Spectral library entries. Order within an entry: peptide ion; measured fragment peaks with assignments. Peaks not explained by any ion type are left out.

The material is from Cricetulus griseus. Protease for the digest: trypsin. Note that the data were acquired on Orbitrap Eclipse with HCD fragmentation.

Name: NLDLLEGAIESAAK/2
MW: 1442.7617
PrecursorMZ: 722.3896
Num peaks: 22
129.102 10 y1-H2O
147.113 12 y1
200.140 74 a2
201.124 8 y2-NH3
211.108 10 b2-NH3
228.135 82 b2
229.119 9 internal-LD
326.135 8 b3-NH3
342.203 8 internal-LDL
343.162 67 b3
376.220 16 y4
456.246 40 b4
505.263 16 y5
569.331 11 b5
618.347 13 y6
689.384 9 y7
746.405 74 y8
857.434 12 y9-H2O
875.448 100 y9
988.532 79 y10
1101.616 35 y11
1216.642 66 y12
Conf.: 99%

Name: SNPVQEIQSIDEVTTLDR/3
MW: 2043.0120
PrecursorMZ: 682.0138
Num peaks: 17
175.119 27 y1
202.083 29 b2
325.188 24 internal-PVQ
398.205 14 b4
403.231 16 y3
454.231 19 internal-PVQE
504.279 36 y4
567.315 13 internal-PVQEI
605.327 100 y5
655.306 26 b6
695.373 15 y12++
704.396 38 y6
768.390 17 b7
833.438 29 y7
948.465 91 y8
1148.582 26 y10
1149.585 31 y10 isotope
Conf.: 99%